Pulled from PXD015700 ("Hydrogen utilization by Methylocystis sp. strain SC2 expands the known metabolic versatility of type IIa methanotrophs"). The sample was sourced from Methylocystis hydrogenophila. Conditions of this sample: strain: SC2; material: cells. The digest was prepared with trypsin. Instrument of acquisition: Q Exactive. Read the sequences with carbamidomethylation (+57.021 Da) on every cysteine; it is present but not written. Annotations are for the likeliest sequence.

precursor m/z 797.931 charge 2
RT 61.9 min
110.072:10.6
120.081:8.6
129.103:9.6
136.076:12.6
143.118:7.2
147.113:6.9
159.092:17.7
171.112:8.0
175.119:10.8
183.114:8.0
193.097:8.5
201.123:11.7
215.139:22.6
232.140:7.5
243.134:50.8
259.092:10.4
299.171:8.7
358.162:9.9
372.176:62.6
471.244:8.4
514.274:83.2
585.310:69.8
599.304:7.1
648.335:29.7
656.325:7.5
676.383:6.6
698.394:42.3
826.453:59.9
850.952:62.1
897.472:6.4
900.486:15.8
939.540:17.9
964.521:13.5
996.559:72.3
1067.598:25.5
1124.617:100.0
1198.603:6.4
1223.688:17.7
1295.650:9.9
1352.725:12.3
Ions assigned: nothing assigned
ID: unknown
Precursor neutral mass: 1593.847 Da